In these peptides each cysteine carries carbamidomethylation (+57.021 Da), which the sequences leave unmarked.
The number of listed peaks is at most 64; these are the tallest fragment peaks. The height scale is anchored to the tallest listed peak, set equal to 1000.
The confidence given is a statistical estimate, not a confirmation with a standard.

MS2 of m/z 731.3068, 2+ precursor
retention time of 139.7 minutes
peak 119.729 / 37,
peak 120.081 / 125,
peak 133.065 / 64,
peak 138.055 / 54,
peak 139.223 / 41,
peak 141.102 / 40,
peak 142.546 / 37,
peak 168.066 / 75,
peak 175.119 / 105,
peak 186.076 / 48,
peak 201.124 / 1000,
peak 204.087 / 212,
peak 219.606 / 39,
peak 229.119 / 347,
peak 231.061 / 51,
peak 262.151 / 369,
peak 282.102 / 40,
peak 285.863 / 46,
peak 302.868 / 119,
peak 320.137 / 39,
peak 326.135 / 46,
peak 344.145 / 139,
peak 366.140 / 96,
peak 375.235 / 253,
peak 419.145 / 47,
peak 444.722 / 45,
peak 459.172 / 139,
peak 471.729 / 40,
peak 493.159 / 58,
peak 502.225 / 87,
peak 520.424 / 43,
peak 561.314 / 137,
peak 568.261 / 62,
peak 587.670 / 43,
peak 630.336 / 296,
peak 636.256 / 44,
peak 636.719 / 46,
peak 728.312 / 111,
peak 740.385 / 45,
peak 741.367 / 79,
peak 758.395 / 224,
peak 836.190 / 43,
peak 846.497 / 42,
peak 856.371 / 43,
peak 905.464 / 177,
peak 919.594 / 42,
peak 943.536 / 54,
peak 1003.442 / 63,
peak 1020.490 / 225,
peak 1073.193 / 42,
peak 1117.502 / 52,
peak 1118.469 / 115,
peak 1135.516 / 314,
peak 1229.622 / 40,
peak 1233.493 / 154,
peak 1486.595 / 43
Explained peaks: 120.081 immonium F, 175.119 y1, 201.124 a2, 229.119 b2, 231.061 int. DD, 262.151 y2, 326.135 b3-H2O, 344.145 b3, 375.235 y3, 459.172 b4, 502.225 y7^2+, 561.314 y4, 568.261 y9-H3PO4^2+, 630.336 y5-H3PO4, 728.312 y5, 758.395 y6-H3PO4, 856.371 y6, 905.464 y7-H3PO4, 1003.442 y7, 1020.490 y8-H3PO4, 1118.469 y8, 1135.516 y9-H3PO4, 1233.493 y9
Assignment: DLDDFQS(ph)WLSR
Posterior probability: 99%
Mods: phosphorylation on S7
Chemical formula: C61H89N16O24P
Precursor mass error: +1.2 ppm
Backbone bonds with an ion: 9 of 10
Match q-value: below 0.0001
Organism: Homo sapiens

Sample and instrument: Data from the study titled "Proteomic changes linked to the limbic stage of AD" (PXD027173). The sample was obtained from Homo sapiens. Experimental condition: material: brain tissue, entorhinal cortex; clinical group: Alzheimer's disease (Braak stage III-IV); extract: Fe(III)-IMAC phosphopeptide enrichment. Proteins were subjected to digestion with trypsin. Mass spectrometer: Q Exactive HF. Fragmentation method: HCD.